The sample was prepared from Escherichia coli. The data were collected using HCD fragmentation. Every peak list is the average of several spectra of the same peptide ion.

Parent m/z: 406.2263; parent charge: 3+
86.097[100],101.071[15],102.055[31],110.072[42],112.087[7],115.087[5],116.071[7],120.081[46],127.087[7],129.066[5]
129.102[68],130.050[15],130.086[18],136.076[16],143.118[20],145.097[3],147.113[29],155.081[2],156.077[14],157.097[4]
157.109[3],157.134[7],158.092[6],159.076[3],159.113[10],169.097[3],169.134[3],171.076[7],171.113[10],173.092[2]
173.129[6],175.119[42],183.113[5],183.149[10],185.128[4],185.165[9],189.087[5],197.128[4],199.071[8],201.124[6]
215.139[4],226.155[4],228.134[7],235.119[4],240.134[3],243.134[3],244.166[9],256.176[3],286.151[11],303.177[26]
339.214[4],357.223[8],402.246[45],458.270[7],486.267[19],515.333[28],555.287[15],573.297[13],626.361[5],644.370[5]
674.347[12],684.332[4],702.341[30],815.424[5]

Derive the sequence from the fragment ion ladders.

Neutral mass 1215.657 Da (precursor m/z 406.2263, 3+).

Here is the y series, read from the C-terminus and starting from water plus a proton (19.018):
y1 175.119: +156.101 = R
y2 303.177: +128.058 = Q
y3 402.246: +99.069 = V
y4 515.333: +113.087 = L/I
y5 644.370: +129.037 = E
Interval from the last y ion to the full peptide (MH+): 572.29 = a stretch that the mass alone does not identify

Start at 1.007 (a proton) and follow the b series from the N-terminus:
b2 256.176: +255.169 = a gap that fits R + V (order open)
b3 357.223: +101.047 = T
b4 486.267: +129.044 = E
b5 573.297: +87.030 = S
b6 702.341: +129.044 = E
b7 815.424: +113.083 = L/I
Last b ion to MH+ minus water: 383.23 = a stretch that the mass alone does not identify

So far the sequence reads <255.169>TESELVQR, with masses in place of the unread parts. L stands for leucine or isoleucine, which have the same mass.

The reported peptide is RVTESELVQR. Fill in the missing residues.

- RV: calculated 255.170, observed 255.169
The whole peptide comes to 1215.657 Da, against 1215.657 measured.

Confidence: very high
Fragment assignments: 86.097 Imm-L/I, 101.071 Imm-Q, 102.055 Imm-E, 112.087 Imm-R-NH3, 120.081 b2-NH3++, 157.109 y1-H2O, 158.092 y1-NH3, 173.129 internal VT-CO, 175.119 y1, 183.113 internal VT-H2O, 201.124 internal VT, 215.139 internal EL-CO, 228.134 internal VQ, 243.134 internal EL, 256.176 b2, 286.151 y2-NH3, 303.177 y2, 339.214 b3-H2O, 357.223 b3, 402.246 y3, 458.270 a4, 486.267 b4, 515.333 y4, 555.287 b5-H2O, 573.297 b5, 626.361 y5-H2O, 644.370 y5, 674.347 a6, 684.332 b6-H2O, 702.341 b6, 815.424 b7